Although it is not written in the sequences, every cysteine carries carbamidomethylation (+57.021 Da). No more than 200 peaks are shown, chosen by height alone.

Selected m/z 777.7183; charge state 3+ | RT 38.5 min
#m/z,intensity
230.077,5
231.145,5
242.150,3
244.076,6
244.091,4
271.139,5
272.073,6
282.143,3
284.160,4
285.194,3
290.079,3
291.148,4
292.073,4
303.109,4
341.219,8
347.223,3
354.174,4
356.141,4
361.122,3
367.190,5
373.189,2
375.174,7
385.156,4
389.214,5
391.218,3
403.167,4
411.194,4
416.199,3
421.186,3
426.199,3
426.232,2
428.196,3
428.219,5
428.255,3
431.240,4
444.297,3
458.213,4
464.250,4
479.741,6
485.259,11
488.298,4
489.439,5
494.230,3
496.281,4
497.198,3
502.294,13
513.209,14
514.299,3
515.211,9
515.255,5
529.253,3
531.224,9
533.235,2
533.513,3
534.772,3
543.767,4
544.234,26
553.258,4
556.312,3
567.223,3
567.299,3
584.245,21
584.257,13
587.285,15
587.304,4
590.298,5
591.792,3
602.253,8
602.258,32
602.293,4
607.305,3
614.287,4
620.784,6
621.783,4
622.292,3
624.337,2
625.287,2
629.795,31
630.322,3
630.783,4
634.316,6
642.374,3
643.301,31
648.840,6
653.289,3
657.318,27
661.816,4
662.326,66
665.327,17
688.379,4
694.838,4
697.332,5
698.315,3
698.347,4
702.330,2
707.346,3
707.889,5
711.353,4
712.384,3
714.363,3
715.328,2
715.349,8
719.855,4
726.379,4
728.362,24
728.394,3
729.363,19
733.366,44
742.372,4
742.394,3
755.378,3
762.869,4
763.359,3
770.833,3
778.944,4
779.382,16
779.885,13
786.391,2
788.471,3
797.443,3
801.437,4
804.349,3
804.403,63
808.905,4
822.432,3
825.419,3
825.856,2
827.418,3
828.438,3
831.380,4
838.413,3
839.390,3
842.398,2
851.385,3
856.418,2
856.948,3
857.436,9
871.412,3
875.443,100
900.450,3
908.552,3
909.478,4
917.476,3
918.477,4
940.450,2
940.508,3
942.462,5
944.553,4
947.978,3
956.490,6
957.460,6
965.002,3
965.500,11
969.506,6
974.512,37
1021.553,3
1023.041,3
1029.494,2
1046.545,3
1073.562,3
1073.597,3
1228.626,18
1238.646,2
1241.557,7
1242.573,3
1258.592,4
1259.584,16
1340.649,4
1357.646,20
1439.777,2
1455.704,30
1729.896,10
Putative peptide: ECIQAIKDAGGDVVAAACIVDR, 0.99
Modifications: only the fixed ones
Theoretical neutral mass: 2330.1359 Da
Bond coverage: 16 of 21
Source protein: Orotate phosphoribosyltransferase (pyrE, B8H621)
Organism: Caulobacter vibrioides
Precursor neutral mass: 2330.133 Da
Peak assignments: 230.08 int. GGD, 242.15 int. IQ, 244.09 int. DAG, 272.07 b(2)-H2O, 290.08 b(2), 341.22 int. VVAA, 367.19 y(6)++, 373.19 int. CIV, 375.17 a(3), 385.16 b(3)-H2O, 389.21 y(3), 403.17 b(3), 416.20 int. AACI, 479.74 b(8)++, 502.29 y(4), 513.21 b(4)-H2O, 515.26 b(9)++, 531.22 b(4), 534.77 b(10)-H2O++, 543.77 b(10)++, 584.25 b(5)-H2O, 602.26 b(5), 620.78 b(12)-H2O++, 629.80 b(12)++, 643.30 y(13)-NH3++, 662.33 y(5), 697.33 b(6)-H2O, 698.32 b(6)-NH3, 715.35 b(6), 719.86 b(14)-H2O++, 733.37 y(6), 755.38 b(15)-H2O++, 786.39 y(7)-H2O, 804.40 y(7), 808.91 y(16)++, 825.42 b(7)-H2O, 856.95 y(17)-NH3++, 857.44 y(8)-H2O, 875.44 y(8), 940.45 b(8)-H2O, 956.49 y(9)-H2O, 965.00 y(19)++, 974.51 y(9), 1021.55 y(20)++, 1029.49 b(9), 1073.60 y(10), 1241.56 b(12)-NH3, 1258.59 b(12), 1357.65 b(13), 1729.90 y(17)

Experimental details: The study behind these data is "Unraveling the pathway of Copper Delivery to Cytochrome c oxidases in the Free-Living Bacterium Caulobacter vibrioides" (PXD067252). The analysed material came from Caulobacter vibrioides NA1000. Recorded for this sample: strain: NA1000; material: whole cells. The proteins were cleaved with trypsin. Mass spectrometer used: timsTOF Pro.